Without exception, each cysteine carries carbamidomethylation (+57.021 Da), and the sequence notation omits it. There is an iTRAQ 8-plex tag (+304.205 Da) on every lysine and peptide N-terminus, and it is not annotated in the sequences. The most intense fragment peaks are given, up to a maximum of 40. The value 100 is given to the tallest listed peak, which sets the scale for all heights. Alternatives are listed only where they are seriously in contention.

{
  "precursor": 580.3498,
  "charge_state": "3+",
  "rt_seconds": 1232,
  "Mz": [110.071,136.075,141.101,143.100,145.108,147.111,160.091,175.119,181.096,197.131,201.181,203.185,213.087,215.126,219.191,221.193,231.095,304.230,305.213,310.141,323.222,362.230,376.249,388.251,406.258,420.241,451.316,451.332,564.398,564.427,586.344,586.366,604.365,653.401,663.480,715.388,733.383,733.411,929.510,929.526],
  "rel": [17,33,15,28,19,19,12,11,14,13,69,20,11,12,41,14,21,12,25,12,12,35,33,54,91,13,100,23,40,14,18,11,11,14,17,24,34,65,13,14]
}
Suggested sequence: TPTEITEVIK [secure]
Mods: only the fixed ones
Precursor mass error: -3.6 ppm
Explained intensity: 44%
Bond coverage: 6 of 9
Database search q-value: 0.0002
Precursor neutral mass: 1738.028 Da
Labelled peaks:
cleaved tag	305.21
y4-NH3++	388.25
b1+	406.26
y1+	451.32
y2+	564.40
b3-H2O+	586.34
b3+	604.37
y3+	663.48
b4-H2O+	715.39
b4+	733.41
b6-H2O+	929.53

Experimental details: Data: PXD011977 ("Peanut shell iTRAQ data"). The sample was prepared from Arachis hypogaea. Sample conditions: run type: fraction series; material: shell; extract: high-pH reversed-phase peptide fraction; itraq channels: mixed treatment conditions. Digestion protease: trypsin. MS used: TripleTOF 5600.